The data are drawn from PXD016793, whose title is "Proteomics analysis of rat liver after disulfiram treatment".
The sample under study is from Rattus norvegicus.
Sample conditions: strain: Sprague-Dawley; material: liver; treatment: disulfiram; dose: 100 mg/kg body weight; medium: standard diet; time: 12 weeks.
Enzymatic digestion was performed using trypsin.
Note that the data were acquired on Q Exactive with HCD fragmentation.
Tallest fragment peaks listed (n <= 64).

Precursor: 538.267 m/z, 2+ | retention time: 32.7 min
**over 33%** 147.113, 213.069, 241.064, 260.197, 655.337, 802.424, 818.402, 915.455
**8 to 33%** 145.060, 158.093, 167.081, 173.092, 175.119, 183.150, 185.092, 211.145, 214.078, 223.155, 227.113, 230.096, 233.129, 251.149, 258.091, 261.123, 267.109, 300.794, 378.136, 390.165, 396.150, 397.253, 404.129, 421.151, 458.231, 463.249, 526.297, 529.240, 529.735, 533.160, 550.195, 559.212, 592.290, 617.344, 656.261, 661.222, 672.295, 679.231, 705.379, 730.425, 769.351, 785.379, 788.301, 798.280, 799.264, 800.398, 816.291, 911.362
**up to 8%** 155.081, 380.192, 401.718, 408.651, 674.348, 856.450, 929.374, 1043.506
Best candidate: SGEPLETNTK 90%
Chemical formula: C44H74N12O19
Explained intensity: 15%
Cleavages seen: 6 of 9
Neutral mass: 1074.519 Da
Matched peaks: 145.060 [b2]; 147.113 [y1]; 401.718 [y7^2+]; 463.249 [y4]; 592.290 [y5]; 705.379 [y6]; 802.424 [y7]
Probable second peptide in the scan: C[Carbamidomethyl]PYEEHIK/2 at m/z 538.25, with 258.091 [b2]; 260.197 [y2]; 397.253 [y3]; 421.151 [b3]; 526.297 [y4]; 550.195 [b4]; 655.337 [y5]; 816.291 [b6]; 818.402 [y6]; 915.455 [y7]; 929.374 [b7]